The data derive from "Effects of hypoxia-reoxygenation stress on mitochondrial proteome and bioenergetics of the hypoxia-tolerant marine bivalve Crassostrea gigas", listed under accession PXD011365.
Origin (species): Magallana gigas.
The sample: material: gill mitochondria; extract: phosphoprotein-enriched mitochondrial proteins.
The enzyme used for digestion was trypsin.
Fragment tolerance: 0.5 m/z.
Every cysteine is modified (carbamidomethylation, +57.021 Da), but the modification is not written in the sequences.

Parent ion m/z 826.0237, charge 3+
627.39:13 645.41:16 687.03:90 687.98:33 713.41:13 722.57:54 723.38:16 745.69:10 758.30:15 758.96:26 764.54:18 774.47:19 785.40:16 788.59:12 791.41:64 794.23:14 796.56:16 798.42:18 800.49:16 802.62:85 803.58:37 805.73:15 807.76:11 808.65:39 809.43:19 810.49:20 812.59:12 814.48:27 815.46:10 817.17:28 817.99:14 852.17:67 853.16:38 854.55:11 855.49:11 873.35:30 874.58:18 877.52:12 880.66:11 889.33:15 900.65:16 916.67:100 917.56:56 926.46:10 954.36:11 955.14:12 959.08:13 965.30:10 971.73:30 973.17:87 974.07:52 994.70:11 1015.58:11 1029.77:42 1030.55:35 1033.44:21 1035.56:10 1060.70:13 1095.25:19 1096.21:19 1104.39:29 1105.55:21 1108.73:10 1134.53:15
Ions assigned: y11++ at 687.03 | y12++ +A at 722.57 | y13++ +C at 802.62 | y14++ +V at 852.17 | y15++ +E at 916.67 | y16++ +L at 973.17 | y17++ +L at 1029.77 | y18++ +M at 1095.25 | b6 at 645.41 | b8 +EV at 873.35 | b9 +C at 1033.44 | b10 +A at 1104.39 | b17++ at 954.36 | y6 or y12-H2O++ at 713.41 | b10 iso1 at 1105.55
Rank 1: DATMLLEVCAPMHYMSGYCAR
How sure: 99%
Competing matches: none
Chemical formula: C104H162N28O32S5
Share of listed intensity explained: 41%
Backbone bonds with an ion: 9 of 20
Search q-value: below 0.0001
Neutral mass: 2475.049 Da
Stretches of unproven order: D1-T3, P11-G17, Y18-R21